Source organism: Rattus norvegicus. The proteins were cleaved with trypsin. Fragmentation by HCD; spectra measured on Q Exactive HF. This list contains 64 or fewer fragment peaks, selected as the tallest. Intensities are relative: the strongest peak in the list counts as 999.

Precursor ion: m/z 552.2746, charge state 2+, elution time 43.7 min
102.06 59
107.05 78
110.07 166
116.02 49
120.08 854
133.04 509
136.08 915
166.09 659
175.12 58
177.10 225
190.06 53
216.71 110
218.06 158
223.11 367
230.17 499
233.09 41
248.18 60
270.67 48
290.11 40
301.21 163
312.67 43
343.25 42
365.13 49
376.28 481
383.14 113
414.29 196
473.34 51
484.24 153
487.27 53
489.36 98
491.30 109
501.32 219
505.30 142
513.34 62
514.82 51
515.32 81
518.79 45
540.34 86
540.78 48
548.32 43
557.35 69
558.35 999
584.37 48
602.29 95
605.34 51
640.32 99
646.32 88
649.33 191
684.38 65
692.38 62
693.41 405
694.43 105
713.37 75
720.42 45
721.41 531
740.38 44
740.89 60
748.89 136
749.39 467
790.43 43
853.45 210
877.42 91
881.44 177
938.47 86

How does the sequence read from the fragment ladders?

The 2+ precursor at m/z 552.2746 corresponds to a neutral mass of 1102.535 Da.

For the y series, read from the C-terminus and start from water plus a proton (19.018):
y1 166.09: +147.07 = F
y2 223.11: +57.02 = G
y3 383.14: +160.03 = C(+57.02)
Remaining mass between the last y ion and MH+: 720.40 = a gap, not read here

b ions: N-terminus first, starting mass one proton (1.007):
b1 301.21: +300.20 = A with the terminal +229.16
b2 414.29: +113.08 = L/I
b3 501.32: +87.03 = S
b4 558.35: +57.03 = G
b5 721.41: +163.06 = Y
b6 881.44: +160.03 = C(+57.02)
b7 938.47: +57.03 = G
The last b ion falls 147.06 short of MH+ minus water, which corresponds to F

[+229.1629]-ALSGYC[+57.0215]GF is the matched peptide, and its calculated mass is 1102.532 Da. The mass differences alone cannot distinguish L from I.

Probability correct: 0.99
Explained peaks: 166.09 (y1) | 223.11 (y2) | 383.14 (y3) | 301.21 (b1) | 414.29 (b2) | 501.32 (b3) | 558.35 (b4) | 721.41 (b5) | 881.44 (b6) | 938.47 (b7) | 365.13 (y3-18) | 540.34 (b4-18) | 693.41 (a5) | 853.45 (a6) | 190.06 (int C[+57.0215]G-28) | 218.06 (int C[+57.0215]G) | 120.08 (imm. F) | 133.04 (imm. C(cam)) | 136.08 (imm. Y) | 230.17 (tag ion)